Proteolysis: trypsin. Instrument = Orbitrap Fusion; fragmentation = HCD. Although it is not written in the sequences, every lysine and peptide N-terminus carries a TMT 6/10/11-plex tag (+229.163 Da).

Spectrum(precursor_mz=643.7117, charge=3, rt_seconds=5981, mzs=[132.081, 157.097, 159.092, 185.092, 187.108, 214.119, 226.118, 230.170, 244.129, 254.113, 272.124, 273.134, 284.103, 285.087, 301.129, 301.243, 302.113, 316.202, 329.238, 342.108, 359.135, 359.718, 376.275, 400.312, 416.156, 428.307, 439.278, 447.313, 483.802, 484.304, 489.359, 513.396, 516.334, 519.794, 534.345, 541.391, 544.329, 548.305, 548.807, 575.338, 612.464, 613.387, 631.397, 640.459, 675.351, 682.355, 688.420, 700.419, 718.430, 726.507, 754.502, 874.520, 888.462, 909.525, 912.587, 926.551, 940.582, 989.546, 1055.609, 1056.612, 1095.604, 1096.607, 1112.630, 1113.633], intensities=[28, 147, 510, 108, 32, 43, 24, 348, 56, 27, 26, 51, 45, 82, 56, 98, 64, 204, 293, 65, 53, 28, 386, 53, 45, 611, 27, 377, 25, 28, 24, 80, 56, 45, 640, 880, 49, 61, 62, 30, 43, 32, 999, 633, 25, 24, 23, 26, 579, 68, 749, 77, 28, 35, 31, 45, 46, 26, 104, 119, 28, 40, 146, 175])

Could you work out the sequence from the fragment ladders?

With m/z 643.7117 and charge 3+, the precursor has a neutral mass of 1928.113 Da.

The y series goes from the C-terminus, and its starting value is water plus a proton (19.018):
y1 376.275: +357.257 = K(+229.16)
y2 447.313: +71.038 = A
y3 534.345: +87.032 = S
y4 631.397: +97.052 = P
y5 718.430: +87.033 = S
y ion 874.520: +156.090 = possibly R, or G + V (order not shown)
y ion 989.546: +115.026 = D
The last y ion falls 939.57 short of MH+, which corresponds to a gap that this step does not resolve

For the b series, read from the N-terminus and start from a proton (1.007):
b1 329.238: +328.231 = V with the terminal +229.16
b2 428.307: +99.069 = V
b3 541.391: +113.084 = L/I
b4 640.459: +99.068 = V
b5 754.502: +114.043 = N
b6 940.582: +186.080 = W
b7 1055.609: +115.027 = D
b8 1112.630: +57.021 = G

From b 1112.630, y 718.430 and the neutral mass: 99.07 = V

VVIVNWDGVSPSAK, calculated mass 1928.114 Da, is the peptide that was matched. Telling L from I takes more than these masses.

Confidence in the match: 0.99
Ion assignments: 631.397: y4, 541.391: b3, 754.502: b5, 534.345: y3, 640.459: b4, 428.307: b2, 718.430: y5, 159.092: Imm-W, 376.275: y1, 447.313: y2, 230.170: cleaved tag, 329.238: b1, 316.202: y4++, 1113.633: b8 iso1, 157.097: internal-GV, 1112.630: b8, 1056.612: b7 iso1, 185.092: internal-SP, 1055.609: b7, 301.243: a1, 513.396: a3, 874.520: y7, 726.507: a5, 302.113: internal-WD, 301.129: internal-NW, 244.129: internal-GVS, 516.334: y3-H2O, 359.135: internal-WDG, 400.312: a2, 273.134: internal-NW-CO, 940.582: b6, 416.156: internal-NWD, 214.119: internal-VN, 612.464: a4, 613.387: y4-H2O, 187.108: internal-VS, 912.587: a6, 1095.604: b8-NH3, 359.718: y5++, 700.419: y5-H2O, 989.546: y8, 272.124: internal-DGV, 226.118: internal-GVS-H2O